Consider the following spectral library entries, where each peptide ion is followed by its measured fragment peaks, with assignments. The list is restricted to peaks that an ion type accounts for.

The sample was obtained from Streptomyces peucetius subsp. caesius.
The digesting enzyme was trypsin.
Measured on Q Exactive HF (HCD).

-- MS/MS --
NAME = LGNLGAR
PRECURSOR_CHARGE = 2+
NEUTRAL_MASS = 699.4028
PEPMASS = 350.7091
ProductMz;I;assignment
86.097;100;imm. L/I
87.056;12;imm. N
143.118;10;a2
158.092;6;y1-NH3
171.113;11;b2
172.072;2;GN internal
175.119;16;y1
246.156;5;y2
285.154;10;b3
286.151;4;y3-NH3
303.177;21;y3
416.262;9;y4
530.303;10;y5
570.300;7;y6-NH3
587.327;24;y6
Estimated probability: 0.99

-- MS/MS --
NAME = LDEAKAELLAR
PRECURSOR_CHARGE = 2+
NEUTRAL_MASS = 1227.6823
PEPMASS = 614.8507
ProductMz;I;assignment
86.097;63;imm. L/I
102.055;9;imm. E
112.087;7;imm. R-NH3
157.109;7;y1-H2O
158.093;12;y1-NH3
175.119;84;y1
201.124;23;a2
229.118;61;b2
246.156;13;y2
271.175;7;AKA internal
316.113;9;DEA internal
358.163;27;b3
359.241;12;y3
392.239;7;y7-NH3^2
400.754;19;y7^2
429.200;7;b4
436.272;14;y8^2
472.325;24;y4
491.790;22;y9-H2O^2
500.796;13;y9^2
558.306;23;y10^2
601.367;37;y5
672.405;100;y6
800.500;47;y7
871.539;30;y8
1000.574;12;y9
1115.608;7;y10
Estimated probability: 0.99

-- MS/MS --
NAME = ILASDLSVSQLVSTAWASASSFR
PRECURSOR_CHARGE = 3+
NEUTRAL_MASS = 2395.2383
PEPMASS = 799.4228
ProductMz;I;assignment
175.119;21;y1
199.181;51;a2
216.098;14;SQ internal
227.176;41;b2
230.130;5;AW-CO internal
242.150;6;QL internal
258.124;9;AW internal
274.104;6;ASD internal
298.213;10;b3
305.163;6;y2-NH3
322.187;7;y2
387.187;10;LASD internal
409.220;18;y3
428.254;7;VSQL internal
496.252;27;y4
500.272;16;b5
567.288;25;y5
613.362;8;b6
654.320;72;y6
682.378;9;b7-H2O
725.358;76;y7
781.452;8;b8-H2O
893.428;5;y8-H2O
894.413;6;y8-NH3
911.438;100;y8
982.475;32;y9
996.529;11;b10-H2O
1014.544;15;b10
1083.521;18;y10
1110.604;9;b11-NH3
1127.633;16;b11
1170.555;56;y11
1269.625;15;y12
Estimated probability: 0.99

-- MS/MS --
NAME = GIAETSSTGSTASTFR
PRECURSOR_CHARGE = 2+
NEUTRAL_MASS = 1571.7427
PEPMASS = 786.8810
ProductMz;I;assignment
143.118;86;a2
155.082;10;TA-H2O internal
171.113;78;b2
173.092;20;TA internal
175.119;63;y1
201.087;64;AE internal
242.150;60;b3
284.126;19;AET-H2O internal
302.134;30;AET internal
322.186;11;y2
343.199;18;a4
371.195;9;b4
423.233;14;y3
454.229;11;b5-H2O
510.269;22;y4
581.303;20;y5
682.352;30;y6
769.381;37;y7
826.404;98;y8
909.441;8;y9-H2O
927.453;59;y9
997.473;16;y10-NH3
1014.487;75;y10
1083.499;11;y11-H2O
1101.520;100;y11
1184.540;9;y12-H2O
1202.566;82;y12
1331.619;19;y13
1402.625;15;y14
Estimated probability: 0.99

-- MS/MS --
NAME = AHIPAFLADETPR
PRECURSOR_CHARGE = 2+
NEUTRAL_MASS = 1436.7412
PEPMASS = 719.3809
ProductMz;I;assignment
110.071;6;imm. H
120.082;1;imm. F
141.103;1;PA-CO internal
169.097;2;PA internal
175.119;7;y1
181.109;9;a2
209.104;100;b2
272.171;4;y2
294.191;1;a3
304.177;7;b3-H2O
316.165;2;PAF internal
322.188;41;b3
373.221;2;y3
429.251;2;IPAF internal
484.250;1;y4-H2O
502.264;8;y4
558.784;2;y10^2
615.319;2;y11^2
688.322;3;y6
801.409;3;y7
948.471;3;y8
1019.510;3;y9
1098.537;1;y10-H2O
1099.556;2;y10-NH3
1116.568;69;y10
1229.670;6;y11
Estimated probability: 0.99